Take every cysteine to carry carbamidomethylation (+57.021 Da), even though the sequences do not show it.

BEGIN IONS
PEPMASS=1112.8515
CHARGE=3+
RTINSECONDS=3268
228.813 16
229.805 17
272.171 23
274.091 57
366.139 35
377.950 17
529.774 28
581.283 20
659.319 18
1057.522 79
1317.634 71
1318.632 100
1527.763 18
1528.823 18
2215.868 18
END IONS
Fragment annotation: y2 at 272.171; y8 at 1057.522; y10 at 1317.634; y10^2 at 659.319; y12 at 1527.763; y10 13C at 1318.632
First choice: YSQQNASLLEGESDTADPLPYPTCQWLPR, weak, 60% / anything else, weak, 40%
Precursor neutral mass: 3335.533 Da

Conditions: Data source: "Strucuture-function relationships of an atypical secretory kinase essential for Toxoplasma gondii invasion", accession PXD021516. Organism(s): Toxoplasma gondii GT1. Digested with trypsin. Recorded on Q Exactive Plus.